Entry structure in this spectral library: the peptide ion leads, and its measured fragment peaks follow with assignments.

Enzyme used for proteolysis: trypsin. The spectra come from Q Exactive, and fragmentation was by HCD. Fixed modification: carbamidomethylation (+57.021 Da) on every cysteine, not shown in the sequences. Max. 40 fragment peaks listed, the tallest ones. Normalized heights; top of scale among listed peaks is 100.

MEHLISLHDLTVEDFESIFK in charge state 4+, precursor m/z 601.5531
[
[303.177,100%]
[618.283,88%]
[636.823,67%] (b11-H2O++)
[538.763,61%] (b9++)
[294.181,56%] (y2)
[731.367,49%]
[489.241,47%]
[494.297,44%] (y4)
[894.430,43%]
[623.338,37%] (y5)
[398.149,36%] (b3)
[183.149,31%]
[211.144,26%]
[885.433,25%] (y7)
[645.828,24%] (b11++)
[249.159,24%]
[235.107,23%]
[173.128,23%]
[201.123,22%]
[511.233,21%] (b4)
[506.782,21%]
[595.305,20%] (b10++)
[268.165,20%]
[770.406,18%] (y6)
[408.721,18%]
[324.228,16%]
[453.270,16%]
[1306.662,15%]
[1064.535,14%]
[407.264,13%] (y3)
[510.292,13%]
[175.119,13%]
[624.318,12%] (b5)
[418.203,12%]
[243.134,11%]
[312.154,11%]
[300.155,11%]
[605.329,11%] (y5-H2O)
[286.151,10%]
[566.293,10%]
]
Match probability: 0.99

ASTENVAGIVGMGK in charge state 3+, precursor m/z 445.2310
[
[359.028,100%]
[392.195,90%] (y4)
[185.165,89%] (int. IV-CO)
[491.264,77%] (y5)
[204.134,72%] (y2)
[661.369,56%] (y7)
[129.102,39%] (y1-H2O)
[143.118,34%] (int. VA-CO)
[213.159,32%] (int. IV)
[147.113,32%] (y1)
[676.348,26%]
[335.174,24%] (y3)
[186.123,22%] (y2-H2O)
[732.405,21%] (y8)
[345.140,19%] (int. TEN)
[503.210,17%] (b5)
[133.061,17%]
[131.081,16%] (a2)
[602.277,16%] (b6)
[130.086,15%] (y1-NH3)
[167.055,15%]
[159.076,15%] (b2)
[231.097,14%] (int. TE)
[319.161,13%]
[171.112,13%] (int. VA)
[173.128,13%]
[120.081,13%]
[149.045,13%]
[675.343,11%]
[258.123,11%]
[677.399,10%]
[615.407,10%]
[566.255,10%]
[104.053,10%] (Imm-M)
[225.042,10%]
[113.071,10%]
[418.228,9%]
[327.129,9%] (int. TEN-H2O)
[789.433,9%]
[214.118,9%] (int. NV)
]
Match probability: 0.99

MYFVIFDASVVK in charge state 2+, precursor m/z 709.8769
[
[267.116,100%] (a2)
[295.110,83%] (b2)
[120.081,73%] (Imm-F)
[936.455,53%]
[136.075,34%] (Imm-Y)
[352.132,30%]
[104.053,29%] (Imm-M)
[442.178,27%] (b3)
[878.496,27%] (y8)
[222.094,21%]
[765.412,20%] (y7)
[129.102,20%] (y1-H2O)
[336.137,20%]
[219.149,19%] (int. FV-CO)
[175.119,19%]
[820.466,16%]
[187.107,16%] (int. SV)
[147.113,14%] (y1)
[977.565,12%] (y9)
[276.166,12%]
[169.133,12%]
[653.324,11%]
[247.144,11%] (int. FV)
[1124.632,10%] (y10)
[228.134,10%]
[251.121,10%]
[503.318,10%] (y5)
[372.121,10%]
[694.387,9%]
[246.181,9%] (y2)
[110.071,9%]
[197.128,9%]
[143.118,9%]
[311.138,8%] (int. YF)
[101.071,8%]
[749.429,8%]
[102.055,8%]
[215.139,8%]
[159.091,7%]
[283.143,7%] (int. YF-CO)
]
Match probability: 0.90

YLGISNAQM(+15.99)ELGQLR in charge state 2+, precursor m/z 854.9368
[
[334.175,100%] (b3)
[249.159,93%] (a2)
[1198.616,84%] (y11-CH4SO)
[136.075,77%] (Imm-Y)
[277.154,67%] (b2)
[1262.614,61%] (y11)
[473.282,52%] (y4)
[1368.723,31%] (y13-CH4SO)
[990.502,27%] (y8)
[175.119,27%] (y1)
[586.366,26%] (y5)
[715.408,26%] (y6)
[1111.584,26%] (y10-CH4SO)
[419.264,26%]
[997.541,25%] (y9-CH4SO)
[798.445,25%] (y7-CH4SO)
[926.505,24%] (y8-CH4SO)
[1432.719,23%] (y13)
[862.444,23%] (y7)
[1061.540,22%] (y9)
[386.203,21%] (int. ISNA)
[143.118,20%] (int. LG-CO)
[1175.582,19%] (y10)
[288.203,16%] (y2)
[129.102,13%]
[258.144,12%] (int. GIS)
[120.081,11%]
[197.128,11%]
[171.112,11%] (int. LG)
[169.133,10%]
[202.082,9%] (int. SN)
[416.260,9%] (y3)
[870.921,8%]
[1181.595,8%]
[936.453,8%]
[617.311,8%]
[1245.589,7%] (y11-NH3)
[147.113,7%]
[443.225,7%]
[239.113,7%]
]
Match probability: 0.99

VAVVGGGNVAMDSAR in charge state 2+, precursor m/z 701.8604
[
[171.113,100%] (b2)
[270.181,80%] (b3)
[1034.468,65%] (y11)
[970.469,52%]
[225.160,32%]
[171.149,28%] (int. VV-CO)
[650.292,24%] (y6)
[143.118,23%] (a2)
[1133.537,21%] (y12)
[1069.538,19%]
[175.119,17%] (y1)
[977.446,16%] (y10)
[317.193,15%]
[274.187,15%]
[199.144,13%] (int. VV)
[110.072,12%]
[913.448,12%]
[327.203,10%] (int. AVVG)
[947.494,10%]
[213.087,10%]
[586.294,9%]
[442.302,8%]
[341.255,8%] (a4)
[129.102,8%]
[432.221,7%]
[474.251,7%]
[368.156,6%]
[749.361,6%] (y7)
[579.256,6%] (y5)
[567.272,6%] (y12++)
[638.423,6%]
[920.424,6%] (y9)
[385.183,5%]
[863.403,5%] (y8)
[856.427,5%]
[256.165,4%] (int. VVG)
[246.156,4%] (y2)
[299.207,4%]
[369.249,4%] (b4)
[228.134,4%]
]
Match probability: 0.99